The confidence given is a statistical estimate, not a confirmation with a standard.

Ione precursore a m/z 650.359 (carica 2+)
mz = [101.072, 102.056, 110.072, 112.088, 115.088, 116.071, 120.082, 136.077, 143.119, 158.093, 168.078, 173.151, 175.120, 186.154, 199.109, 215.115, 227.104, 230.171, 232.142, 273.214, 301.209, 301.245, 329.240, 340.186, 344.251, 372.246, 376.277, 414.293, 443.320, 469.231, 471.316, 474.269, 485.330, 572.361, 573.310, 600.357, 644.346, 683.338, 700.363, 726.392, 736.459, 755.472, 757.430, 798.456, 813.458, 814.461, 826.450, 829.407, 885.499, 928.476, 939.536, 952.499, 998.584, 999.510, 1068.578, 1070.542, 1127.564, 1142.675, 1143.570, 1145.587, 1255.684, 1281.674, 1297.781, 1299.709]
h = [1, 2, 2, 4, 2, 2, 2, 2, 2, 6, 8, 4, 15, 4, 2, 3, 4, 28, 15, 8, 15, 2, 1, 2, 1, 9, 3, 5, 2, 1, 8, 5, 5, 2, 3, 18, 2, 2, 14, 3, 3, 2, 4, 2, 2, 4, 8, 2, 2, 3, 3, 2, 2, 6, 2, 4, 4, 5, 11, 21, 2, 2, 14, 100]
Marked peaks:
ion	m/z
E immonium	102.056
R-NH3 immonium	112.088
y1-NH3	158.093
y1	175.120
y2-NH3	215.115
cleaved tag	230.171
y2	232.142
a1	273.214
b1	301.209
internal PEL	340.186
a2	344.251
b2	372.246
a3	443.320
internal EPEL	469.231
b3	471.316
y4	474.269
a4	572.361
b4	600.357
y6-NH3	683.338
y6	700.363
a6	798.456
b6	826.450
y7	829.407
y8	928.476
b7	939.536
y9	999.510
b8	1068.578
precursor	1299.709
Call: [TMT6plex]-AAVEPELEGR [very high]
Elemental formula: C53[13C]4H95N14[15N]O19 | Theoretical neutral mass: 1298.7033 Da | Bond coverage: 8 of 9 | Protein match: Phosphoglucosamine mutase (glmM, Q0K8Y7) | Organism: Cupriavidus necator | Order not fixed by the main ion series: P5-E6

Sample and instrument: In terms of species, the sample is from Cupriavidus necator H16. Sample details: strain: H16; material: cells. Proteins were subjected to digestion with trypsin. Acquisition instrument: Q Exactive. Charge deconvolution was applied to those fragments whose charge was readable.